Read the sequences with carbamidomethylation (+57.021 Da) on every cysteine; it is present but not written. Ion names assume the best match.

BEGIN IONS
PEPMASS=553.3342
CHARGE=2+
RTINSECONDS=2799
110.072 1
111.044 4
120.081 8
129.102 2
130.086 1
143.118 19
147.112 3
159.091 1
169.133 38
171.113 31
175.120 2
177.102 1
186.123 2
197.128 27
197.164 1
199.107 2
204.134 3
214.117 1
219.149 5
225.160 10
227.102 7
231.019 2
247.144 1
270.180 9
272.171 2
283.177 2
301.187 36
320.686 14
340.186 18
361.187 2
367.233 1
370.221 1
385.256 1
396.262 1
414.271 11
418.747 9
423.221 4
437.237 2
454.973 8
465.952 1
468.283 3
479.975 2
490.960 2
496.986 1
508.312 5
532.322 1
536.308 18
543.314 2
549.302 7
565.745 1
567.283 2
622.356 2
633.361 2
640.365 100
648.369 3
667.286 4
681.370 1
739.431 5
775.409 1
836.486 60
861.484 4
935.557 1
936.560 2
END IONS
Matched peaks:
129.102  y(1)-H2O
130.086  y(1)-NH3
143.118  a(2)
147.112  y(1)
169.133  int VP-CO
171.113  b(2)
186.123  y(2)-H2O
197.128  int VP
199.107  int PE-CO
204.134  y(2)
227.102  int PE
270.180  b(3)
283.177  y(3)-H2O
301.187  y(3)
320.686  y(6)^2
340.186  int PEL
367.233  b(4)
370.221  y(7)^2
396.262  y(4)-H2O
414.271  y(4)
418.747  y(8)^2
423.221  int PVPE
437.237  int PELP
468.283  y(9)^2
536.308  int PVPEL
543.314  y(5)
622.356  y(6)-H2O
633.361  int PVPELP
640.365  y(6)
739.431  y(7)
836.486  y(8)
935.557  y(9)
Proposed sequence: GLVPVPELPGK
Assignment confidence: high
Formula: C52H88N12O14; Protein: Sorting nexin-11 (SNX11, Q9Y5W9); Residues: 75-85; Protein's organism: Homo sapiens; Precursor neutral mass: 1104.654 Da; Order not shown by the fragments: G1-L2

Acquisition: The sample material stems from Homo sapiens. Fragmented using HCD.